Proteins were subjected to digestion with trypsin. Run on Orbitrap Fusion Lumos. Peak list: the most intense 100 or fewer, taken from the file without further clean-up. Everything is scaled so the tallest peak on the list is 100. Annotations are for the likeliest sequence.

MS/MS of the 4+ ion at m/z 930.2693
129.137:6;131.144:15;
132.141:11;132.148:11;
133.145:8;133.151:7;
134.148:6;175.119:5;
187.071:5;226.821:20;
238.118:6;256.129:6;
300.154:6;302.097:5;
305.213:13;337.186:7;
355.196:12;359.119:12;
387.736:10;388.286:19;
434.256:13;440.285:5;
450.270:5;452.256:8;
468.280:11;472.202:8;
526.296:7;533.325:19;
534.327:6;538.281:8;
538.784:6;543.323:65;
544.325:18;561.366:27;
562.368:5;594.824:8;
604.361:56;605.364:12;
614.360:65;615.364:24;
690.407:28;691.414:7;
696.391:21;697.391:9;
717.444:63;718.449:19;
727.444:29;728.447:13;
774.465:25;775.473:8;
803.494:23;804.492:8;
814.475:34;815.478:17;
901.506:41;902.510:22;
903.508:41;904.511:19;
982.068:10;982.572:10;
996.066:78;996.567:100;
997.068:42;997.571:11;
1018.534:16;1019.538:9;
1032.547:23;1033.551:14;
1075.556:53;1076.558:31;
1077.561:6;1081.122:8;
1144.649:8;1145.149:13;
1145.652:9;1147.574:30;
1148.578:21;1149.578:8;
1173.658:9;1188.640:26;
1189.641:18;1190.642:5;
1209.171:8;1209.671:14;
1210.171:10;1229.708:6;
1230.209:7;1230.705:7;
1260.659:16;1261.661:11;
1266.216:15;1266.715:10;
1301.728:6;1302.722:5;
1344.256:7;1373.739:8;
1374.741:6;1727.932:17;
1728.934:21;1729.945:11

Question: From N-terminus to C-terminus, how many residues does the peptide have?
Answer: The peptide has 31 residues.

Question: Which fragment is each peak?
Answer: y1 at 175.119; y5 at 543.323; y6 at 614.360; y7 at 727.444; y8 at 814.475; y9 at 901.506; y10 at 1032.547; y11 at 1147.574; y12 at 1260.659; y13 at 1373.739; y17 at 1727.932; y20²⁺ at 1144.649; y21²⁺ at 1209.171; b1 at 434.256; b2 at 533.325; b3 at 604.361; b4 at 717.444; b5 at 774.465; b6 at 903.508; b7 at 1018.534; b8 at 1075.556; b9 at 1188.640; b10 at 1301.728; b14²⁺ at 996.066; b19²⁺ at 1229.708; y5-NH3 at 526.296; int GE at 187.071; int PGT-H2O at 238.118; int PGT at 256.129; int LGE at 300.154; int GEN[Deamidated] at 302.097; int PGTV at 355.196; int GEN[Deamidated]G at 359.119; int PGTVL at 468.280; int GAK[TMTpro] at 561.366; int EGAK[TMTpro] at 690.407; cleaved tag at 305.213; tag reporter at 129.137; tag reporter at 131.144; tag reporter at 132.141; tag reporter at 132.148; tag reporter at 133.145; tag reporter at 133.151; tag reporter at 134.148; b2 13C at 534.327; y5 13C at 544.325; int GAK[TMTpro] 13C at 562.368; b3 13C at 605.364; y6 13C at 615.364; int EGAK[TMTpro] 13C at 691.414; b4 13C at 718.449; y7 13C at 728.447; b5 13C at 775.473; y8 13C at 815.478; y9 13C at 902.510; b6 13C at 904.511; b14²⁺ 13C at 996.567; b14²⁺ 13C2 at 997.068; b14²⁺ 13C3 at 997.571; b7 13C at 1019.538; y10 13C at 1033.551; b8 13C at 1076.558; b8 13C2 at 1077.561; y20²⁺ 13C at 1145.149; y20²⁺ 13C2 at 1145.652; y11 13C at 1148.578; y11 13C2 at 1149.578; b9 13C at 1189.641; b9 13C2 at 1190.642; y21²⁺ 13C at 1209.671; y21²⁺ 13C2 at 1210.171; b19²⁺ 13C at 1230.209; b19²⁺ 13C2 at 1230.705; y12 13C at 1261.661; b10 13C at 1302.722; y13 13C at 1374.741; y17 13C at 1728.934; y17 13C2 at 1729.945

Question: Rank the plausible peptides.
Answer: [TMTpro]-EVALGEN[Deamidated]GIIEGAK[TMTpro]PGTVLIDMSSIAPLASR (0.99)

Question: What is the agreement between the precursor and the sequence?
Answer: Theoretical m/z = 930.2703, thus error = -1.0 ppm.

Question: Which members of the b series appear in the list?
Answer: b1, b2, b3, b4, b5, b6, b7, b8, b9, b10, b14 and b19.

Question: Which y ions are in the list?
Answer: y1, y5, y6, y7, y8, y9, y10, y11, y12, y13, y17, y20 and y21.

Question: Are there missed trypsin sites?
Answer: There are none.